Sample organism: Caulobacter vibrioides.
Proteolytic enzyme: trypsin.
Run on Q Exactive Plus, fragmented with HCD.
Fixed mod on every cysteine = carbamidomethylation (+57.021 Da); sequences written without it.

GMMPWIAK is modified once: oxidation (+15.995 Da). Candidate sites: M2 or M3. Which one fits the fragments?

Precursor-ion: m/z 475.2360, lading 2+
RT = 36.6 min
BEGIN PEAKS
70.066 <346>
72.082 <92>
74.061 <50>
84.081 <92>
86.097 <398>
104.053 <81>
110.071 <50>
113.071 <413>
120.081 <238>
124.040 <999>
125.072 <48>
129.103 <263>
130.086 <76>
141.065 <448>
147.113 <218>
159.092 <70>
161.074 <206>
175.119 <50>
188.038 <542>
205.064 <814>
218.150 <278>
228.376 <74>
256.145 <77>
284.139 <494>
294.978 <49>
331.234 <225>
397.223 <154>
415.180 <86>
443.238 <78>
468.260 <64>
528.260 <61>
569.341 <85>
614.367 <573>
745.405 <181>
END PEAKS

It sits on M2: GM(ox)MPWIAK. The assignment to M2 agrees with b2 at 205.064 and y6 at 745.405, while the assignment to M3 does not.

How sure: firm
Peak assignments: {"imm(P)": 70.066, "imm(K-NH3)": 84.081, "imm(L/I)": 86.097, "imm(M)": 104.053, "y1-H2O": 129.103, "y1-NH3": 130.086, "b2-CH4SO": 141.065, "y1": 147.113, "imm(W)": 159.092, "b2": 205.064, "y2": 218.150, "PW-CO internal": 256.145, "PW internal": 284.139, "y3": 331.234, "PWI internal": 397.223, "MPW internal": 415.180, "prec-CH4SO++": 443.238, "PWIA internal": 468.260, "MPWI internal": 528.260, "y5": 614.367, "y6": 745.405}